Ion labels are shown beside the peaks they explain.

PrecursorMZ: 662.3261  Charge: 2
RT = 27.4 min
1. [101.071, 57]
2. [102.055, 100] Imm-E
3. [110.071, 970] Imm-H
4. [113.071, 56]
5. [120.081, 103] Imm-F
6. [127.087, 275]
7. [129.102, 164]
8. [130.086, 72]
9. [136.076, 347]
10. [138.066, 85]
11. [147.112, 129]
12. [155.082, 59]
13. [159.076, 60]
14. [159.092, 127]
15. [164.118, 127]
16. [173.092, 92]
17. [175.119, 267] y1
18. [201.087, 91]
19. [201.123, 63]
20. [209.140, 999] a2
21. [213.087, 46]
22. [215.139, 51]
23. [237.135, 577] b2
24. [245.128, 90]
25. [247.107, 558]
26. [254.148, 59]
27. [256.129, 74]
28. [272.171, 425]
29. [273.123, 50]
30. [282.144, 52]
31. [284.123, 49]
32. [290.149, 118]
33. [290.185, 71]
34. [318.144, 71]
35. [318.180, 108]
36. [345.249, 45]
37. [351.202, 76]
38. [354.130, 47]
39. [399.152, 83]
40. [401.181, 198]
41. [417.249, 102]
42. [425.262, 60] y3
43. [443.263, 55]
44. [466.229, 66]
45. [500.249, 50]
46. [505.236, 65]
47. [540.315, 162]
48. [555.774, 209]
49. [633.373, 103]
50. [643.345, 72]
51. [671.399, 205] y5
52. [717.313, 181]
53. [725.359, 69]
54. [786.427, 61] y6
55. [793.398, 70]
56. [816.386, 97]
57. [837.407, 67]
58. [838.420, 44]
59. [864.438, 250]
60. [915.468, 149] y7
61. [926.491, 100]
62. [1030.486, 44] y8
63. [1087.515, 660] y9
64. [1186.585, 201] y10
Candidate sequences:
* HVGDEDFVHLR (prob. 99%)
Mods: none | Elemental formula: C58H86N18O18 | Calculated mass: 1322.6367 Da | Precursor mass error: +0.7 ppm | Bond coverage: 8 of 10

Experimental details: The specimen is from Homo sapiens. Sample conditions: run type: fraction series; strain: MHCC97H; material: cells; health: hepatocellular carcinoma; method: Q Exactive, data-dependent LC-MS/MS. Note that fragmentation was by HCD.